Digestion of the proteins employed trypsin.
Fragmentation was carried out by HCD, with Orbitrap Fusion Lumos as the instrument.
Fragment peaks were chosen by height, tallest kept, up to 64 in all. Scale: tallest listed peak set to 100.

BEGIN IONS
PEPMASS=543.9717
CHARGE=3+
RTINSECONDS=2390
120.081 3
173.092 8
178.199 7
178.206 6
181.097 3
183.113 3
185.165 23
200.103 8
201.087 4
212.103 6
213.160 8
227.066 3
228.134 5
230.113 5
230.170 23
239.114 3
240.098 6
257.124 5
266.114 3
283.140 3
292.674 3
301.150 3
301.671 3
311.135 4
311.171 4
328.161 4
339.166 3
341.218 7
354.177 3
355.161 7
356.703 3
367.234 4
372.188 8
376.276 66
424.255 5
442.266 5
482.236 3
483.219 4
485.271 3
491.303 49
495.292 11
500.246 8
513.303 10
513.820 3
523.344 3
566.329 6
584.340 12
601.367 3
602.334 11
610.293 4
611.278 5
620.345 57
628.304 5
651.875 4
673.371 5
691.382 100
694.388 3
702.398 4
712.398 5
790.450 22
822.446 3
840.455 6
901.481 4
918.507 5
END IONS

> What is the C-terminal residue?
Lysine, i.e. K.

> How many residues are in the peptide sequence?
Residue count: 13.

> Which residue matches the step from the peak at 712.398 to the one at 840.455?
Measured gap 128.057 versus residue mass 128.059: a match to glutamine (Q).

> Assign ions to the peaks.
  173.092 TA internal
  185.165 a2
  200.103 AQ internal
  201.087 AE internal
  212.103 QT-H2O internal
  213.160 b2
  228.134 VQ internal
  230.113 QT internal
  230.170 tag ion
  257.124 QQ internal
  283.140 QTA-H2O internal
  301.150 QTA internal
  301.671 y3-H2O 2+
  328.161 AQQ internal
  341.218 b3
  372.188 QTAA internal
  376.276 y1
  424.255 b4-H2O
  442.266 b4
  491.303 y2
  495.292 b5-H2O
  513.303 b5
  566.329 b6-H2O
  584.340 b6
  602.334 y3-H2O
  620.345 y3
  673.371 y4-H2O
  691.382 y4
  694.388 b7-H2O
  712.398 b7
  790.450 y5
  822.446 b8-H2O
  840.455 b8
  901.481 y6-NH3
  918.507 y6

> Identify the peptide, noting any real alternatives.
LVQTAAQQVAEDK(+229.16) (confidence 0.99)

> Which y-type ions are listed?
y1, y2, y3, y4, y5 and y6.

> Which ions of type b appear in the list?
b2, b3, b4, b5, b6, b7 and b8.

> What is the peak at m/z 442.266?
At m/z 442.266: b4, corresponding to the first 4 residues (LVQT), charge 1+.

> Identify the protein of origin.
Protein Hikeshi (Hikeshi, Q9DD02), residues 10 to 22.